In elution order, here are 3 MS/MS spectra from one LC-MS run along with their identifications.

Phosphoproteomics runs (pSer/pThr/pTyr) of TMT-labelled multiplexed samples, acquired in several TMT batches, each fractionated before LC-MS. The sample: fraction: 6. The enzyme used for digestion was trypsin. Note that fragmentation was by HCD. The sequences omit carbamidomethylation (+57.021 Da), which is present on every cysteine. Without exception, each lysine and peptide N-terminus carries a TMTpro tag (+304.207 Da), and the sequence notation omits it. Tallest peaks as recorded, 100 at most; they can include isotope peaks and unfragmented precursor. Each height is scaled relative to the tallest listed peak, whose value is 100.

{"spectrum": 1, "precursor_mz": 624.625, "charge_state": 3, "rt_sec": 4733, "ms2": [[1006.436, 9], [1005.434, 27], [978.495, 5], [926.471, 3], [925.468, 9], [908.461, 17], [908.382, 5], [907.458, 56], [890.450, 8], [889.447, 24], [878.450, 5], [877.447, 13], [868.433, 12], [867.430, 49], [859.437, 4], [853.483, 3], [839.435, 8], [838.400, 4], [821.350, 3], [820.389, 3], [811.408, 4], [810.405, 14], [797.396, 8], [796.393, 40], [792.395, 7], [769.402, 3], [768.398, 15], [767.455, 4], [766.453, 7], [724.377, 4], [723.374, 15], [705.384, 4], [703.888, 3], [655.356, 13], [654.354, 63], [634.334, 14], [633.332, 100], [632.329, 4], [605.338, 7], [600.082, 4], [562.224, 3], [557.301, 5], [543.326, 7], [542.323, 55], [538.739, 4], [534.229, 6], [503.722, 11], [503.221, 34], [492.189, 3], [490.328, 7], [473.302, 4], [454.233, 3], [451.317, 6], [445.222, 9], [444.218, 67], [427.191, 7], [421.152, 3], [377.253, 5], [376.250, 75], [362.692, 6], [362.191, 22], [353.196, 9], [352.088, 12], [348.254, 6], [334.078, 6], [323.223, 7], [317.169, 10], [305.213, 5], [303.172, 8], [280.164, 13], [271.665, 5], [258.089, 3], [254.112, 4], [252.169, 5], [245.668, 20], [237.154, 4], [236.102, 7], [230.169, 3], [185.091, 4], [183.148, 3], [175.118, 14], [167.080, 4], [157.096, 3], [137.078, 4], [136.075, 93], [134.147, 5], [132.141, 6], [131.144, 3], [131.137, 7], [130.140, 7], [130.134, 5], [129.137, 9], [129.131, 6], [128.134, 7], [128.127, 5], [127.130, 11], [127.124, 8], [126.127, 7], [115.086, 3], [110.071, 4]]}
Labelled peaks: 175.12 y1, 444.22 y4, 557.30 y5, 654.35 y6, 821.35 y7, 908.38 y8, 1005.43 y9, 503.22 y9++, 538.74 y10++, 376.25 b1, 473.30 b2, 633.33 b3, 796.39 b4, 867.43 b5, 427.19 y4-NH3, 723.37 y7-H3PO4, 362.19 y7-H3PO4++, 810.41 y8-H3PO4, 907.46 y9-H3PO4, 454.23 y9-H3PO4++, 978.50 y10-H3PO4, 348.25 a1, 605.34 a3, 768.40 a4, 839.44 a5, 157.10 int(PS-CO), 167.08 int(PS-H2O), 185.09 int(PS), 258.09 int(PC), 334.08 int(PSS[Phospho]-H2O), 352.09 int(PSS[Phospho]), 421.15 int(PCY), 492.19 int(PCYA), 562.22 int(PSS[Phospho]PL), 136.08 Y immonium, 305.21 intact tag, 126.13 reporter, 127.12 reporter, 127.13 reporter, 128.13 reporter, 128.13 reporter, 129.13 reporter, 129.14 reporter, 130.13 reporter, 130.14 reporter, 131.14 reporter, 131.14 reporter, 132.14 reporter, 134.15 reporter, 137.08 Y immonium M+1, 362.69 y7-H3PO4++ M+1, 377.25 b1 M+1, 445.22 y4 M+1, 503.72 y9++ M+1, 634.33 b3 M+1, 655.36 y6 M+1, 724.38 y7-H3PO4 M+1, 769.40 a4 M+1, 797.40 b4 M+1, 811.41 y8-H3PO4 M+1, 868.43 b5 M+1, 908.46 y9-H3PO4 M+1, 1006.44 y9 M+1
Hits: {"APCYAPSS[Phospho]PLPGDR": "99%"}

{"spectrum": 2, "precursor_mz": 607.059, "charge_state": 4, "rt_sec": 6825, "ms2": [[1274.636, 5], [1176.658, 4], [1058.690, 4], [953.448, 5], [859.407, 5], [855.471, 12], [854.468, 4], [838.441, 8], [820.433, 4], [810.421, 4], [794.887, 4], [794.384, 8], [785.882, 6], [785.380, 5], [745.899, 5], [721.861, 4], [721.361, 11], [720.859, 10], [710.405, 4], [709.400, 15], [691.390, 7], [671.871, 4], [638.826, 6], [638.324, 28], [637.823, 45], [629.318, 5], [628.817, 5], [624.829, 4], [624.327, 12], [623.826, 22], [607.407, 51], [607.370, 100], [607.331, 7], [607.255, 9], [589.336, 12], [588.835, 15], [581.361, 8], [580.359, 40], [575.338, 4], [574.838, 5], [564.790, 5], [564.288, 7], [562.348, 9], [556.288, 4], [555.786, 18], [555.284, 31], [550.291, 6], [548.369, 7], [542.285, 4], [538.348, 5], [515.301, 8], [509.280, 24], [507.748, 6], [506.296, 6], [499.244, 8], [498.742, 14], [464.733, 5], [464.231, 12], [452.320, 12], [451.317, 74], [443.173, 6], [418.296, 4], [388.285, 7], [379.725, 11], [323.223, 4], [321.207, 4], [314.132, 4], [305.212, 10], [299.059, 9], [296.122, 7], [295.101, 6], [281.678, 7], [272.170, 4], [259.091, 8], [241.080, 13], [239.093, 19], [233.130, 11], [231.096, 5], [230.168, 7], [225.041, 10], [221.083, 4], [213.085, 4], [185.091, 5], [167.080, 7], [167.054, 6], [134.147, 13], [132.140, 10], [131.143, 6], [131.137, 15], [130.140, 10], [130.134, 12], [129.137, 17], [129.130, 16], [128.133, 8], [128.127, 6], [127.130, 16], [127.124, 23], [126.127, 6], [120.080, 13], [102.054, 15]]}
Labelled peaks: 451.32 y1, 580.36 y2, 709.40 y3, 838.44 y4, 464.23 b5++, 507.75 b6++, 564.29 b7++, 1274.64 b8, 637.82 b8++, 794.38 b11++, 562.35 y2-H2O, 281.68 y2-H2O++, 691.39 y3-H2O, 820.43 y4-H2O, 379.73 b4-H3PO4++, 498.74 b6-H2O++, 515.30 b7-H3PO4++, 555.28 b7-H2O++, 1176.66 b8-H3PO4, 588.84 b8-H3PO4++, 628.82 b8-H2O++, 720.86 b10-H2O++, 785.38 b11-H2O++, 167.08 int(PS-H2O), 185.09 int(PS), 231.10 int(EE-CO), 241.08 int(EE-H2O), 259.09 int(EE), 296.12 int(PSE-H2O), 314.13 int(PSE), 443.17 int(PSEE), 102.05 E immonium, 120.08 F immonium, 305.21 intact tag, 126.13 reporter, 127.12 reporter, 127.13 reporter, 128.13 reporter, 128.13 reporter, 129.13 reporter, 129.14 reporter, 130.13 reporter, 130.14 reporter, 131.14 reporter, 131.14 reporter, 132.14 reporter, 134.15 reporter, 452.32 y1 M+1, 464.73 b5++ M+1, 499.24 b6-H2O++ M+1, 555.79 b7-H2O++ M+1, 556.29 b7-H2O++ M+2, 564.79 b7++ M+1, 581.36 y2 M+1, 589.34 b8-H3PO4++ M+1, 629.32 b8-H2O++ M+1, 638.32 b8++ M+1, 638.83 b8++ M+2, 710.41 y3 M+1, 721.36 b10-H2O++ M+1, 721.86 b10-H2O++ M+2, 785.88 b11-H2O++ M+1, 794.89 b11++ M+1
Hits: {"RDS[Phospho]LASLFPSEEEEK": "85%"}

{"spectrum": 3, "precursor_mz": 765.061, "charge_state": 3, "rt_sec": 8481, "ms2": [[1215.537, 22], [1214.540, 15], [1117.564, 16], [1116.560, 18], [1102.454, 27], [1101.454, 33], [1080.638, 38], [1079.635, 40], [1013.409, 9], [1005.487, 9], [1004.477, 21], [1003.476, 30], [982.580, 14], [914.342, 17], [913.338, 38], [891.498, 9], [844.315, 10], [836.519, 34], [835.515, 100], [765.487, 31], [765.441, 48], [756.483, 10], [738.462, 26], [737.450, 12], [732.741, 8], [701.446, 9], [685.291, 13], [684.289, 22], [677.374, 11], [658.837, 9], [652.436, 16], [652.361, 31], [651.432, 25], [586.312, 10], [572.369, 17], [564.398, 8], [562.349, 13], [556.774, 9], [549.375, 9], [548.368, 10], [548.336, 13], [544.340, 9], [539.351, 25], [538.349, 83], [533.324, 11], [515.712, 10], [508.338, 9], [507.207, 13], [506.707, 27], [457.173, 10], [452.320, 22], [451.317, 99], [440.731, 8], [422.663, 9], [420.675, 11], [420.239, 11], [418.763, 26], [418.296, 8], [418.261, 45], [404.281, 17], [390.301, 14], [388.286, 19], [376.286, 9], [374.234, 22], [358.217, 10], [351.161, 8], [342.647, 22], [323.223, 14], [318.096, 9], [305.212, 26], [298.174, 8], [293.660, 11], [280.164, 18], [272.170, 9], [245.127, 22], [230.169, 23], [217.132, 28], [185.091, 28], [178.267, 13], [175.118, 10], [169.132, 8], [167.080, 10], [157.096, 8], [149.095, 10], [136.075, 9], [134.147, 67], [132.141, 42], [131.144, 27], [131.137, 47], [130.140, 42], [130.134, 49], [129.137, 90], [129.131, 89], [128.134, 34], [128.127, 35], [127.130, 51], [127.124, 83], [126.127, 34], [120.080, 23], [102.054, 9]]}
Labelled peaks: 451.32 y1, 538.35 y2, 651.43 y3, 738.46 y4, 835.52 y5, 418.26 y5++, 982.58 y6, 1079.64 y7, 684.29 b3, 844.32 b4, 1101.45 b7, 1214.54 b8, 586.31 b3-H3PO4, 913.34 b5-H2O, 1003.48 b7-H3PO4, 1116.56 b8-H3PO4, 157.10 int(PS-CO), 167.08 int(PS-H2O), 185.09 int(PS), 217.13 int(PF-CO), 245.13 int(PF), 280.16 int(PSI-H2O), 298.17 int(PSI), 120.08 F immonium, 305.21 intact tag, 126.13 reporter, 127.12 reporter, 127.13 reporter, 128.13 reporter, 128.13 reporter, 129.13 reporter, 129.14 reporter, 130.13 reporter, 130.14 reporter, 131.14 reporter, 131.14 reporter, 132.14 reporter, 134.15 reporter, 418.76 y5++ M+1, 452.32 y1 M+1, 539.35 y2 M+1, 652.44 y3 M+1, 685.29 b3 M+1, 836.52 y5 M+1, 914.34 b5-H2O M+1, 1004.48 b7-H3PO4 M+1, 1005.49 b7-H3PO4 M+2, 1080.64 y7 M+1, 1102.45 b7 M+1, 1117.56 b8-H3PO4 M+1, 1215.54 b8 M+1
Hits: {"S[Phospho]PDCSVALPFPSISK": "98%"}